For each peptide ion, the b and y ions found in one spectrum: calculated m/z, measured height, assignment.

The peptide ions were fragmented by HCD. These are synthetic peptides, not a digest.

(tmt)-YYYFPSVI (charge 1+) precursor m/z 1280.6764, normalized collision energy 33
```
231.170 [2.0] = y2
393.234 [42.0] = b1
415.255 [8.0] = y4
556.297 [76.0] = b2
562.324 [3.0] = y5
719.360 [100.0] = b3
866.429 [56.0] = b4
963.481 [2.0] = b5
1050.513 [8.0] = b6
1149.582 [3.0] = b7
```

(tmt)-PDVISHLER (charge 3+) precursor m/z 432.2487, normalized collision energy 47
```
175.119 [23.0] = y1
277.656 [4.0] = y4++
304.162 [6.0] = y2
321.172 [1.0] = y5++
417.246 [13.0] = y3
442.250 [100.0] = b2
541.318 [12.0] = b3
554.305 [3.0] = y4
641.337 [5.0] = y5
654.402 [1.0] = b4
```

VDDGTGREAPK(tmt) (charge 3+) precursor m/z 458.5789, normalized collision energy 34
```
215.103 [12.0] = b2
237.168 [7.0] = y2++
330.130 [1.0] = b3
376.276 [7.0] = y1
387.151 [1.0] = b4
443.769 [7.0] = y6++
473.328 [38.0] = y2
494.293 [5.0] = y7++
522.804 [54.0] = y8++
544.366 [2.0] = y3
580.317 [82.0] = y9++
637.831 [100.0] = y10++
673.408 [2.0] = y4
901.401 [1.0] = b9
```

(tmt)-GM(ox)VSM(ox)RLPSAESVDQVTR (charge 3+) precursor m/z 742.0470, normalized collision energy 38
```
175.119 [91.0] = y1
276.167 [14.0] = y2
287.192 [26.0] = b1
375.235 [9.0] = y3
434.227 [8.0] = b2
503.294 [100.0] = y4
533.295 [7.0] = b3
594.796 [5.0] = y11++
618.321 [9.0] = y5
620.328 [4.0] = b4
717.389 [8.0] = y6
729.389 [10.0] = y13++
804.421 [32.0] = y7
933.464 [11.0] = y8
969.475 [5.0] = y17++
1004.501 [13.0] = y9
1091.533 [22.0] = y10
1188.585 [62.0] = y11
1301.670 [16.0] = y12
```

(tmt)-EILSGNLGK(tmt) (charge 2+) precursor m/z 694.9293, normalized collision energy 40
```
359.213 [100.0] = b1
376.276 [19.0] = y1
433.297 [37.0] = y2
472.297 [54.0] = b2
546.381 [15.0] = y3
585.381 [29.0] = b3
660.424 [7.0] = y4
672.413 [14.0] = b4
717.446 [17.0] = y5
729.434 [8.0] = b5
804.478 [29.0] = y6
843.477 [21.0] = b6
917.562 [18.0] = y7
956.561 [7.0] = b7
1013.583 [4.0] = b8
1030.646 [10.0] = y8
```

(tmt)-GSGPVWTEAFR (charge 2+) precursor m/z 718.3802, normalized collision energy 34
```
175.119 [100.0] = y1
287.192 [32.0] = b1
322.187 [11.0] = y2
374.224 [34.0] = b2
393.224 [84.0] = y3
431.245 [37.0] = b3
522.267 [13.0] = y4
528.298 [5.0] = b4
623.315 [14.0] = y5
627.366 [88.0] = b5
809.394 [16.0] = y6
813.446 [29.0] = b6
908.462 [2.0] = y7
914.493 [14.0] = b7
1005.515 [12.0] = y8
1043.536 [28.0] = b8
1062.537 [13.0] = y9
1114.573 [17.0] = b9
1149.569 [10.0] = y10
1261.641 [10.0] = b10
```

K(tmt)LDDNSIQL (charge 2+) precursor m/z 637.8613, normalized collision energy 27
```
132.102 [3.0] = y1
260.160 [86.0] = y2
373.245 [8.0] = y3
408.227 [3.0] = b5++
451.743 [62.0] = b6++
471.349 [13.0] = b2
508.285 [12.0] = b7++
572.314 [12.0] = b8++
586.376 [14.0] = b3
701.403 [14.0] = b4
815.446 [14.0] = b5
902.478 [61.0] = b6
1015.562 [100.0] = b7
```

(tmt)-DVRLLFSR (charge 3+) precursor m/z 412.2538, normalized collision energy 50
```
175.119 [57.0] = y1
262.151 [15.0] = y2
300.687 [20.0] = b3++
345.197 [100.0] = b1
357.229 [2.0] = b4++
409.219 [16.0] = y3
444.266 [17.0] = b2
522.303 [11.0] = y4
635.388 [7.0] = y5
```